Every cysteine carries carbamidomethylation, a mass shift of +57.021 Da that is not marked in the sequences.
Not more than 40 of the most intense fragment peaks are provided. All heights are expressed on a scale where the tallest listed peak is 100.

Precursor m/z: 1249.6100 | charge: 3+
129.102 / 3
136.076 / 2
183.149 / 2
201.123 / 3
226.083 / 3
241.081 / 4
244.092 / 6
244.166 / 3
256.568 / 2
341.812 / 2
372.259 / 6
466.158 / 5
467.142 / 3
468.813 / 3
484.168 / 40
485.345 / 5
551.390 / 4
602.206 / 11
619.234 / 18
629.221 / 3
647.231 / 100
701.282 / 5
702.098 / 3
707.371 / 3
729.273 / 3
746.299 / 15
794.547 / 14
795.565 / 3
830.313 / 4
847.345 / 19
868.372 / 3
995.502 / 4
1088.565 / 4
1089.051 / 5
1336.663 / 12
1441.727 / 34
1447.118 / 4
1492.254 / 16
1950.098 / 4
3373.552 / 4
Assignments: y1-H2O (129.102); imm Y (136.076); internal-VT (201.123); internal-EN-H2O (226.083); b2-H2O (241.081); internal-EN (244.092); y2 (244.166); y3 (372.259); b4-H2O (484.168); y4 (485.345); internal-PVILK (551.390); b5-H2O (647.231); b6-H2O (746.299); y7 (794.547); b7-H2O (847.345); y19 2+ (1088.565); y25 2+ (1336.663); y27 2+ (1441.727); y28 2+ (1492.254)
What it could be: {"Q[Deamidated]EENYVTPIGDGPAVDYENQDVASSSWPVILKPK": "weak", "QEENYVTPIGDGPAVDYENQDVASSSWPVILKPK with an M+1 precursor": "very weak", "QEEN[Deamidated]YVTPIGDGPAVDYENQDVASSSWPVILKPK": "very weak"}
Measured neutral mass: 3745.808 Da

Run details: The sample was sourced from Homo sapiens. The experiment used HCD for fragmentation.